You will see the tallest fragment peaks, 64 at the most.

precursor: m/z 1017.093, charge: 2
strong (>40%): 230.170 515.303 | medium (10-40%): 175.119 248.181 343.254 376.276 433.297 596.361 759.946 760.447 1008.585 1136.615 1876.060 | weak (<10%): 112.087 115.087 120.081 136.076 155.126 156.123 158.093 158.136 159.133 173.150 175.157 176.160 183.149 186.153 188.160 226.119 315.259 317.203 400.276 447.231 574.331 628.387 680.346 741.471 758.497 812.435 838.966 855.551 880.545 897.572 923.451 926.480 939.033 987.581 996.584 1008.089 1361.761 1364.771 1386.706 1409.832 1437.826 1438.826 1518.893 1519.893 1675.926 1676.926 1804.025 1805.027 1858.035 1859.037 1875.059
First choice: [TMT6plex]-LGDILRPLNSEYGK[TMT6plex] 0.99
Share of listed intensity explained: 62%
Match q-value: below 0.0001
Protein's organism: Synechococcus elongatus
Measured neutral mass: 2032.171 Da
Interpreted peaks:
230.170 → whole tag
515.303 → b3
760.447 → y11(2+) isotope
759.946 → y11(2+)
1008.585 → precursor-NH3(2+)
1136.615 → y8
376.276 → y1
433.297 → y2
596.361 → y3
343.254 → b1
897.572 → b6
315.259 → a1
880.545 → b6-NH3
628.387 → b4
741.471 → b5
1519.893 → y11 isotope
812.435 → y5
1518.893 → y11
1438.826 → b11 isotope
136.076 → immonium Y
1437.826 → b11
112.087 → immonium R-NH3
1008.089 → precursor-H2O(2+)
926.480 → y6
400.276 → b2
1409.832 → a11

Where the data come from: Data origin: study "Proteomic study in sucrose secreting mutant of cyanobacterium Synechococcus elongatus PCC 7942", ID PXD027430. Sampled organism(s): Synechococcus elongatus PCC 7942 = FACHB-805. Conditions of this sample: strain: PCC 7942. The digesting enzyme was trypsin. Which instrument? Q Exactive HF.